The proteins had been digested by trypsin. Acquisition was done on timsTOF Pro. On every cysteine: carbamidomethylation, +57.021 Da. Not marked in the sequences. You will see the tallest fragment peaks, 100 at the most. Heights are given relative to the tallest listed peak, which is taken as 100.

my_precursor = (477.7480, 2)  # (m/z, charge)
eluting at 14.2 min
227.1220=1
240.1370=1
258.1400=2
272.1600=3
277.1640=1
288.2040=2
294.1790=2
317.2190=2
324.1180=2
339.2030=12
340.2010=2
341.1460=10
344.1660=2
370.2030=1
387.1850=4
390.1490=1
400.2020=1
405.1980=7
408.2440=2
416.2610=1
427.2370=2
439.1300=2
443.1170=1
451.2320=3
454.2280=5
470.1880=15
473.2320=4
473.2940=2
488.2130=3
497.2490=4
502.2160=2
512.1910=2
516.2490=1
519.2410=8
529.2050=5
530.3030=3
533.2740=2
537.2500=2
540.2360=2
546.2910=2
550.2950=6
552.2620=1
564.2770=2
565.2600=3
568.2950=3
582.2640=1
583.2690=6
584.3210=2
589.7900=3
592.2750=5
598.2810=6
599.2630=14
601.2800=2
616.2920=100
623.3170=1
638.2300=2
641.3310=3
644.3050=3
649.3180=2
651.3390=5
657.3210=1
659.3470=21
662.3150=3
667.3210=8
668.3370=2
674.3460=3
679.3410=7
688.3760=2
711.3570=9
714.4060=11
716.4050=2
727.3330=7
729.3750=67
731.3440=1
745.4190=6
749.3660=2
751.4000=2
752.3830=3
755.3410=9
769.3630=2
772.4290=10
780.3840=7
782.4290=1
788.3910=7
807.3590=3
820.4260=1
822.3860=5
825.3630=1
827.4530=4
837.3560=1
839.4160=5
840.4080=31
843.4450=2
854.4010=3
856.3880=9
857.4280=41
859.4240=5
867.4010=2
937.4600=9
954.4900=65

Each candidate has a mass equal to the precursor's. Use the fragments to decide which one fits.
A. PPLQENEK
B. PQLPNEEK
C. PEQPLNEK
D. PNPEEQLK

B; PQLPNEEK. Ion types: b and y; matched: 3 for A, 8 for B, 2 for C and 1 for D.

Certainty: 99%
Peak assignments: y_3 = 405.1980; y_4 = 519.2410; y_5 = 616.2920; y_6 = 729.3750; y_7 = 857.4280; b_3 = 339.2030; b_5 = 550.2950; b_6 = 679.3410; y_2-H2O = 258.1400; y_3-H2O = 387.1850; y_4-NH3 = 502.2160; y_5-H2O = 598.2810; y_5-NH3 = 599.2630; y_6-H2O = 711.3570; y_7-H2O = 839.4160; y_7-NH3 = 840.4080; b_5-NH3 = 533.2740; b_6-NH3 = 662.3150; precursor = 954.4900; internal-PNE = 341.1460; internal-LPNE = 454.2280; internal-PNEE = 470.1880